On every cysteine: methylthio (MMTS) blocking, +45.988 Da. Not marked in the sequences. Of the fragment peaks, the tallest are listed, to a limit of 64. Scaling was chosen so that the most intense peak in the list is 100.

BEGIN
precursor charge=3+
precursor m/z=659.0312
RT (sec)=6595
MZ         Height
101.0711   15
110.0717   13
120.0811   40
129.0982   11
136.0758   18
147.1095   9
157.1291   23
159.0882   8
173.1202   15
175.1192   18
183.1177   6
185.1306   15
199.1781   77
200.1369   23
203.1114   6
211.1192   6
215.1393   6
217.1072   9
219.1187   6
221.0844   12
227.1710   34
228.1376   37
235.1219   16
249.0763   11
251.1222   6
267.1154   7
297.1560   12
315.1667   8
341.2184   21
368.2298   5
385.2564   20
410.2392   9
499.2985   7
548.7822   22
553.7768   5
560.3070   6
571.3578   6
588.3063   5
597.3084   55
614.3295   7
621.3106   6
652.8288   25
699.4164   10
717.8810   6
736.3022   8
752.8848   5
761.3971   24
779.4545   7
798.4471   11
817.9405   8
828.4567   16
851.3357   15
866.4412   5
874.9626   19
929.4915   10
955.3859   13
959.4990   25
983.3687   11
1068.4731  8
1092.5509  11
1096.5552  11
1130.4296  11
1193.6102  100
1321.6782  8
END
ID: LLNLSLQPHMEQSVPLR (0.99)
Chemical formula: C87H147N25O25S
Monoisotopic mass: 1974.0721 Da
Precursor mass error: -0.1 ppm
Backbone bonds with an ion: 13 of 16
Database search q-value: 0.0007
Observed mass: 1974.072 Da
Peptide ends: one end was not made by the enzyme
Order not fixed by the main ion series: S13-V14, P15-L16
Peaks accounted for: 1193.6102 y(10), 199.1781 a(2), 597.3084 y(10)(2+), 959.4990 y(8), 652.8288 y(11)-17(2+), 761.3971 y(13)(2+), 548.7822 y(9)(2+), 341.2184 b(3), 385.2564 y(3), 874.9626 y(15)(2+), 175.1192 y(1), 828.4567 y(7), 101.0711 immonium Q, 110.0717 immonium H, 297.1560 internal NLS-18, 1096.5552 y(9), 699.4164 y(6), 817.9405 y(14)(2+), 1321.6782 y(11), 315.1667 internal NLS, 571.3578 y(5), 717.8810 y(12)(2+), 588.3063 y(10)-18(2+), 866.4412 y(15)-17(2+), 752.8848 y(13)-17(2+), 368.2298 y(3)-17

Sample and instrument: Derived from Gallus gallus. Recorded for this sample: strain: specific-pathogen-free White Leghorn; material: spleen; time: 4 days post-infection. Protease used: trypsin. What were the spectra measured on? Q Exactive.